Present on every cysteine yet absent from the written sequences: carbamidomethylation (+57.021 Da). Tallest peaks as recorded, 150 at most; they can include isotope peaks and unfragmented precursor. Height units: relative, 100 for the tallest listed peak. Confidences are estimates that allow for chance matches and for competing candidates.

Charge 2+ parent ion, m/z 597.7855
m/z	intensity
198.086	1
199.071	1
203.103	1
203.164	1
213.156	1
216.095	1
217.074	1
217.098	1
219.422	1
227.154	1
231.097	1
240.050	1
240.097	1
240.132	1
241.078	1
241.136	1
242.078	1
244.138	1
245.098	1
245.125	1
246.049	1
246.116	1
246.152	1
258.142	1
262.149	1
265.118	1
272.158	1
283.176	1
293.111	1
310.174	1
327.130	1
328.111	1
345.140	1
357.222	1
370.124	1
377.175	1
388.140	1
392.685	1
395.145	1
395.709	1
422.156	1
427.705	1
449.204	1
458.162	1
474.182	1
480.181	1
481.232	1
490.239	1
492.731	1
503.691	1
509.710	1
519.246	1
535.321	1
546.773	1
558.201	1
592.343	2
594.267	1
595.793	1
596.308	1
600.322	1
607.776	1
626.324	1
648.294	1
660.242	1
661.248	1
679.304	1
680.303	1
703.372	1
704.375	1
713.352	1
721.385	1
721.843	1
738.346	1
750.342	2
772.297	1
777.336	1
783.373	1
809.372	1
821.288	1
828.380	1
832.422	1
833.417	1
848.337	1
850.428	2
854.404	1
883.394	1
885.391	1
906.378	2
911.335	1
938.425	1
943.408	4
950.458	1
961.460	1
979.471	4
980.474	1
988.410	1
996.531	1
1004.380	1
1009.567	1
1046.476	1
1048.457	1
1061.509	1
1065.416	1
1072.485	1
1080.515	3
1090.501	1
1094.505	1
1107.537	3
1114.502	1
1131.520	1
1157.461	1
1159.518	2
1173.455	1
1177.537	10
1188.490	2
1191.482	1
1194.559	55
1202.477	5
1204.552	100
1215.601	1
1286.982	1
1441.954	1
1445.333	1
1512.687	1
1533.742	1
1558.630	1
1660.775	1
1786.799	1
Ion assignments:
* 310.174 = y2
* 535.321 = y4
* 592.343 = y5
* 721.385 = y6
* 850.428 = y7
* 979.471 = y8
* 490.239 = y8 2+
* 1080.515 = y9
* 216.095 = b2
* 345.140 = b3
* 474.182 = b4
* 660.242 = b6
* 885.391 = b8
* 1048.457 = b9
* 703.372 = y6-H2O
* 832.422 = y7-H2O
* 961.460 = y8-H2O
* 481.232 = y8-H2O 2+
* 198.086 = b2-H2O
* 199.071 = b2-NH3
* 327.130 = b3-H2O
* 328.111 = b3-NH3
* 1194.559 = parent
* 217.098 = b2 13C
* 980.474 = y8 13C
Candidate sequences: {"NTEEEGPKYK": "very likely"}
Mass error: +0.0 ppm
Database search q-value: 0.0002
From protein: Bcl-2-associated transcription factor 1 (Bclaf1, Q8K019)
Position in protein: 428-437
Organism: Mus musculus
Residues whose order the peaks leave open: P7-K8

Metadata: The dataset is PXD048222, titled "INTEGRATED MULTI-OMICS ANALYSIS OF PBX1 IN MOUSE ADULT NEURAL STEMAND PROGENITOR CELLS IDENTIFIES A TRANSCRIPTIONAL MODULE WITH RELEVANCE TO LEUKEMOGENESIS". Sample from Mus musculus. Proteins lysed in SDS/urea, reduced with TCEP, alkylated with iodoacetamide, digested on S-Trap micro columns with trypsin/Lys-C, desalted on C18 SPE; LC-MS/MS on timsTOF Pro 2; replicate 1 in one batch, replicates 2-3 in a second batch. The protease here was trypsin. Spectra from timsTOF Pro 2. Peaks come from MaxQuant's processed lists, in which most multiply charged fragments are given as 1+.